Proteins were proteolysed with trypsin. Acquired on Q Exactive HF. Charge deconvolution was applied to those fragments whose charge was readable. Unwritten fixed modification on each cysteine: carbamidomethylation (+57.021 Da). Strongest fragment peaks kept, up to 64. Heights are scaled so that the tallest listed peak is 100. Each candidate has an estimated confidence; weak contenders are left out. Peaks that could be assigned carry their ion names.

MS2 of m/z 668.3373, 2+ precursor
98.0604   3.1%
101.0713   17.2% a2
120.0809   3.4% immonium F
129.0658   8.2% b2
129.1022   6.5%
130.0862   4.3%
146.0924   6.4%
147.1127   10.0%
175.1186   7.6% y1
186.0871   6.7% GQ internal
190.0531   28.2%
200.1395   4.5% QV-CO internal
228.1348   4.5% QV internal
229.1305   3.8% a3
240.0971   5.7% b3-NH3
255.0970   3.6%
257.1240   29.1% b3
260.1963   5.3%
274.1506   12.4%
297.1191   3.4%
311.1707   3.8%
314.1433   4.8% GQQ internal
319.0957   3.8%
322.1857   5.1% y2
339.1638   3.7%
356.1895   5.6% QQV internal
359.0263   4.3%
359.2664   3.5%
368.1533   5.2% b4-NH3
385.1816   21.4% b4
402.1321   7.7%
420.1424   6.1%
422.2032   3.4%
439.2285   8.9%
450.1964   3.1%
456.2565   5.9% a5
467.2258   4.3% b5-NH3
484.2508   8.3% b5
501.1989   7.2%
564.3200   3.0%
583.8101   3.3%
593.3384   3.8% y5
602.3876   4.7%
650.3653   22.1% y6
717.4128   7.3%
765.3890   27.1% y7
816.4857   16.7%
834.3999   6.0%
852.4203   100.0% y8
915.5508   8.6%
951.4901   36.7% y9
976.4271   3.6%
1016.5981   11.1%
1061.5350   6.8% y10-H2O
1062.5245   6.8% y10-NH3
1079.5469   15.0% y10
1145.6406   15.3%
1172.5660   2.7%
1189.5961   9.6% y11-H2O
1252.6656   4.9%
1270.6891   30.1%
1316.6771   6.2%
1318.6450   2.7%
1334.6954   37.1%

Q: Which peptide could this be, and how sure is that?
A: AGQQVSDGSALFR
How sure: confident

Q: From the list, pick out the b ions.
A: b2, b3, b4 and b5.

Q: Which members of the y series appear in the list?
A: y1, y2, y5, y6, y7, y8, y9 and y10.

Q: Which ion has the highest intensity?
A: Ion: y8. m/z: 852.4203. Corresponds to the last 8 residues (SDGSALFR), charge 1+.

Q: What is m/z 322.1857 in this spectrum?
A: m/z 322.1857 corresponds to y2, i.e. the last 2 residues (FR), charge 1+.